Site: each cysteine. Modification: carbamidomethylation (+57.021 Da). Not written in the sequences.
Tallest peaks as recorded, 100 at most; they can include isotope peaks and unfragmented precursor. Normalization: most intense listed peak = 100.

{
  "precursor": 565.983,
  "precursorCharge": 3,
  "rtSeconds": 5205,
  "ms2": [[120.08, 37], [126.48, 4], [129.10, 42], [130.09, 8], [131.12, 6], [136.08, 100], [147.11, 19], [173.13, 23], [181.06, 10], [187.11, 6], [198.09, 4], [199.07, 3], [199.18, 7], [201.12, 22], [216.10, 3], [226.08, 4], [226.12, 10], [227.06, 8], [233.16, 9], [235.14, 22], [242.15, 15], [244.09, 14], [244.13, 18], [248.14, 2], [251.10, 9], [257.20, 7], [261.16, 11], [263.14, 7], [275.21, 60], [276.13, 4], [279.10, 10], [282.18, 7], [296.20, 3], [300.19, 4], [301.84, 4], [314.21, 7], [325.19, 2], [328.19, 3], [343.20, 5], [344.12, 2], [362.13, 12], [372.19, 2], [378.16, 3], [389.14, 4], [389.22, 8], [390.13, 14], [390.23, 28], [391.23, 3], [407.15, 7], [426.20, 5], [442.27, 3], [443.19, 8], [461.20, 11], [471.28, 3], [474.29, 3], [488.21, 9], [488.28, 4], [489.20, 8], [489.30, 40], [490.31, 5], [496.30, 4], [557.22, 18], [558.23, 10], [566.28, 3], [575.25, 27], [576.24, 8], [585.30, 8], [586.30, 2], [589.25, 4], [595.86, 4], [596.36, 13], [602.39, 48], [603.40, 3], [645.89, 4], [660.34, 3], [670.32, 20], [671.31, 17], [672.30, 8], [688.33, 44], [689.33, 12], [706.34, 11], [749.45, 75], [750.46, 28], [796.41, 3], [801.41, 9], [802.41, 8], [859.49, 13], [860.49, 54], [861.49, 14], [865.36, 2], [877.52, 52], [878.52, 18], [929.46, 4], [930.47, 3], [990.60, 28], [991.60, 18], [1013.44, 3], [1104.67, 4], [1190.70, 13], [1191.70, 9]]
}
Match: QDYVSLIQFLVDKK 0.99
Explained intensity: 80%
Cleavages seen: 11 of 13
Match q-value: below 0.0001
Protein match: Enoyl reductase (ER) domain-containing protein (SMACR_03687, A0A8S8ZW66)
Observed mass: 1694.927 Da
Peak annotations: 147.11 [y1 +K] | 275.21 [y2 +K] | 390.23 [y3 +D] | 489.30 [y4 +V] | 602.39 [y5 +L] | 749.45 [y6 +F] | 877.52 [y7 +Q] | 990.60 [y8 +I] | 1190.70 [y10 +SL] | 595.86 [y10^2+] | 244.09 [b2 +QD] | 407.15 [b3 +Y] | 706.34 [b6 +VSL] | 129.10 [y1-H2O] | 130.09 [y1-NH3] | 257.20 [y2-H2O] | 187.11 [y3-NH3^2+] | 859.49 [y7-H2O] | 860.49 [y7-NH3] | 226.08 [b2-H2O] | 227.06 [b2-NH3] | 389.14 [b3-H2O] | 390.13 [b3-NH3] | 488.21 [b4-H2O] | 489.20 [b4-NH3] | 575.25 [b5-H2O] | 688.33 [b6-H2O] | 801.41 [b7-H2O] | 929.46 [b8-H2O] | 216.10 [a2] | 173.13 [int SL-CO] | 201.12 [int SL] | 233.16 [int FL-CO] | 235.14 [int YV-CO] | 242.15 [int IQ] | 244.13 [int DK] | 248.14 [int QF-CO] | 251.10 [int DY-CO] | 261.16 [int FL] | 263.14 [int YV] | 276.13 [int QF] | 279.10 [int DY] | 282.18 [int VSL-H2O] | 296.20 [int SLI-H2O] | 300.19 [int VSL] | 314.21 [int SLI] | 328.19 [int LVD] | 343.20 [int VDK] | 378.16 [int DYV] | 389.22 [int IQF] | 442.27 [int SLIQ] | 488.28 [int QFLV] | 136.08 [imm Y] | 391.23 [y3 iso1] | 576.24 [b5-H2O iso1] | 689.33 [b6-H2O iso1] | 750.46 [y6 iso1] | 802.41 [b7-H2O iso1] | 861.49 [y7-NH3 iso1] | 878.52 [y7 iso1] | 930.47 [b8-H2O iso1] | 991.60 [y8 iso1] | 1191.70 [y10 iso1]

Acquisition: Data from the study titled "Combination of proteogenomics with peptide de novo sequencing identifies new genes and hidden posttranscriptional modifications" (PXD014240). Origin (species): Sordaria macrospora. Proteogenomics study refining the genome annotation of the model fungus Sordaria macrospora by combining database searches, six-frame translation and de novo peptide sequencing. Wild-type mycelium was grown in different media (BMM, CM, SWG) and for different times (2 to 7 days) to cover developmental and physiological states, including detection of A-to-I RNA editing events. Sample conditions: strain: R19027 (wild type); genotype: wild type; genome: PRJNA391581; material: mycelium; time: 7 days; medium: BMM liquid medium; method: trypsin digestion, pH 8. Protease: trypsin.